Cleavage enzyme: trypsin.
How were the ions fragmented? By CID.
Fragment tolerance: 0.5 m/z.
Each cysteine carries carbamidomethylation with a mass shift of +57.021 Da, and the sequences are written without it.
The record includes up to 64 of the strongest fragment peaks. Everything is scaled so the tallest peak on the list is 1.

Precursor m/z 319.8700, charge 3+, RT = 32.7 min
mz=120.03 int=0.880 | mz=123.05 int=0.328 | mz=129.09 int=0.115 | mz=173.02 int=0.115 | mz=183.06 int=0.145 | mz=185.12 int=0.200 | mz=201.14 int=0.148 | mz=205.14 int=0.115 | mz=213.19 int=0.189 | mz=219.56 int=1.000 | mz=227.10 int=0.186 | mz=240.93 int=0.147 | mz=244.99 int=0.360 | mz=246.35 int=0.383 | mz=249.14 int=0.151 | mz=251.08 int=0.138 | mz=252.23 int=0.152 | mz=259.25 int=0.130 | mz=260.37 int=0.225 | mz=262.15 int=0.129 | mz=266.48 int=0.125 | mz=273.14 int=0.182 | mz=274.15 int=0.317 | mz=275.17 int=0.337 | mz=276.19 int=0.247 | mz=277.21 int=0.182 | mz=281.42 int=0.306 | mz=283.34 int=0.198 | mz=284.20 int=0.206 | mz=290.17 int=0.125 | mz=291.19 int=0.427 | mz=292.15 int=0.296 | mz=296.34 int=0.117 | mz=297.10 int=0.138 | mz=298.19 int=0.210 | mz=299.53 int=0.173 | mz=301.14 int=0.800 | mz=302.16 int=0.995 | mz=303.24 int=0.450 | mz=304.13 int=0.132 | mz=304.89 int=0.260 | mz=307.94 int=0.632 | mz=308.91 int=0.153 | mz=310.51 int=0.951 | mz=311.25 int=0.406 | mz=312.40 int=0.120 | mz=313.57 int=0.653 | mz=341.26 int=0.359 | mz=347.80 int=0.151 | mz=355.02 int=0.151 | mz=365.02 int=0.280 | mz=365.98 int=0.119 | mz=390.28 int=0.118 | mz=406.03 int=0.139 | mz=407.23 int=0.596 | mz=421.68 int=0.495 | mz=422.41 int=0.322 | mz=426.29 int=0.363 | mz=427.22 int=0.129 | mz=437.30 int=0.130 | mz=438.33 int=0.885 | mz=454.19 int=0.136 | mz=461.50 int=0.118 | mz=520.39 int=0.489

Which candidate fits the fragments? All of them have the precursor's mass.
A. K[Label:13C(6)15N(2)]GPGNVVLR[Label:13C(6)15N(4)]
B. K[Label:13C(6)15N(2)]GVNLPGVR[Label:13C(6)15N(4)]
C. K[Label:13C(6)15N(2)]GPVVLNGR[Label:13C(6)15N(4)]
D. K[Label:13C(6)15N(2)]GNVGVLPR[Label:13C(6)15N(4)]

B. The matched b and y ions number 6 for A, 10 for B, 6 for C and 4 for D.

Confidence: 98%
Fragment annotation:
185.12 y1
284.20 y2
341.26 y3
438.33 y4
219.56 y4^2
407.23 b4
520.39 b5